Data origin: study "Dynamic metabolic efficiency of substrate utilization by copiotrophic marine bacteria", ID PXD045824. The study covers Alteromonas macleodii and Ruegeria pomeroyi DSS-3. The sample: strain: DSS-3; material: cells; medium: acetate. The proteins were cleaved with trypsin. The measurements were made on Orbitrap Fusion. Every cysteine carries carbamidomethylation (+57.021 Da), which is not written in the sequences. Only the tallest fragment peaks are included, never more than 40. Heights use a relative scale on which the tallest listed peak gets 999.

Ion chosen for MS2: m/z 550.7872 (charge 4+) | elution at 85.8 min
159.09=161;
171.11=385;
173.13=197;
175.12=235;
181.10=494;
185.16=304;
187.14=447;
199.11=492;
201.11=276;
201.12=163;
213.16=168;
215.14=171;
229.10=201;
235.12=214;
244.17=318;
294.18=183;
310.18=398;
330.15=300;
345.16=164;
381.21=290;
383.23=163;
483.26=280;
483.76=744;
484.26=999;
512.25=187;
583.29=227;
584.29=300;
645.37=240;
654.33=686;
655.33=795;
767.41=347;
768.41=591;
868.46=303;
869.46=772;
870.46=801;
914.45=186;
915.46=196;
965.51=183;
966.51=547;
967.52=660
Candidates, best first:
#1 APHVIAGDYAPHSQVNIWPK - 0.60
#2 anything else - 0.40
Neutral mass: 2199.120 Da
Marked peaks:
y2: 244.17
imm(W): 159.09